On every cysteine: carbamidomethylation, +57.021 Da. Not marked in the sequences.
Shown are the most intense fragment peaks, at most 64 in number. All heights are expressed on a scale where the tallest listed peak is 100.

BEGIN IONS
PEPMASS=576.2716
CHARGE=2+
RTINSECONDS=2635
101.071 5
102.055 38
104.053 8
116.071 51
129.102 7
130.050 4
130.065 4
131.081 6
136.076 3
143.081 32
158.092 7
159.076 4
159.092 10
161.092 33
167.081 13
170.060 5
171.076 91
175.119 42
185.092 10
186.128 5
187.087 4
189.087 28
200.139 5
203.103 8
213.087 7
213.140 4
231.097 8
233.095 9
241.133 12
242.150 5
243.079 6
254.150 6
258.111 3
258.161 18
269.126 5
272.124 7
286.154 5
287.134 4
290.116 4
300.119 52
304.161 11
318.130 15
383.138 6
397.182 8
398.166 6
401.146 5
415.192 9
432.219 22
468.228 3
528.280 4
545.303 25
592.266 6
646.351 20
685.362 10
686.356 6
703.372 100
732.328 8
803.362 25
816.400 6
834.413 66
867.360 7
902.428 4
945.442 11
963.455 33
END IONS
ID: STEMGTLQER, 0.99
PTMs: none; Chemical formula: C45H78N14O19S; Precursor error: -0.2 ppm; Intensity explained: 69%; Bond coverage: 8 of 9; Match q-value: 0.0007; Source protein: ATP synthase subunit beta, chloroplastic (atpB, P19366); Measured neutral mass: 1150.529 Da; Residues whose order the peaks leave open: S1-T2
Peak identities: y1 +R (175.12), y2 +E (304.16), y3 +Q (432.22), y4 +L (545.30), y5 +T (646.35), y6 +G (703.37), y7 +M (834.41), y8 +E (963.46), b2 +ST (189.09), b3 +E (318.13), y1-NH3 (158.09), y2-H2O (286.15), y2-NH3 (287.13), y3-NH3 (415.19), y4-NH3 (528.28), y6-H2O (685.36), y7-H2O (816.40), y8-H2O (945.44), b2-H2O (171.08), b3-H2O (300.12), a2 (161.09), int. GT-CO (131.08), int. GT (159.08), int. TE-CO (203.10), int. TE-H2O (213.09), int. TE (231.10), int. LQ (242.15), int. MGT (290.12), imm(Q) (101.07), imm(E) (102.06), imm(M) (104.05)

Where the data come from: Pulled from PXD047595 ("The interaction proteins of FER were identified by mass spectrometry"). Sample source (organism): Arabidopsis thaliana. Conditions of this sample: genotype: FER-GFP transgenic; treatment: FER-GFP pull-down. Proteolytic enzyme: trypsin. Tandem mass spectra were obtained on Q Exactive Plus by means of HCD fragmentation.